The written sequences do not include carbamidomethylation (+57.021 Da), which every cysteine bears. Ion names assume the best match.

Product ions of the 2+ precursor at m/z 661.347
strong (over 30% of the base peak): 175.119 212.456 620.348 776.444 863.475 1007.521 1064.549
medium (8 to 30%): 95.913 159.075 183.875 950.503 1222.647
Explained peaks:
175.12: y1 +R
620.35: y5
776.44: y7 +GV
863.48: y8 +S
950.50: y9 +S
1007.52: y10 +G
1064.55: y11 +G
159.08: int. GT
Peptide: VGTGGSSGVGFLQR (99%)
Mods: none; Calculated mass: 1320.6786 Da; Explained intensity: 77%; Bond coverage: 7 of 13; From protein: Tryptophan 2,3-dioxygenase (kynA, A0AAJ5VA37); Location: 251-264; Measured neutral mass: 1320.679 Da; Residues the ladder does not order: V1-T3, G8-V9, G10-Q13

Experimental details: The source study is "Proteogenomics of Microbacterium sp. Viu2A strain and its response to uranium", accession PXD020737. In terms of species, the sample is from Microbacterium sp. Sample details: strain: Viu2A. Protein cleavage by trypsin. Data acquired on Q Exactive HF.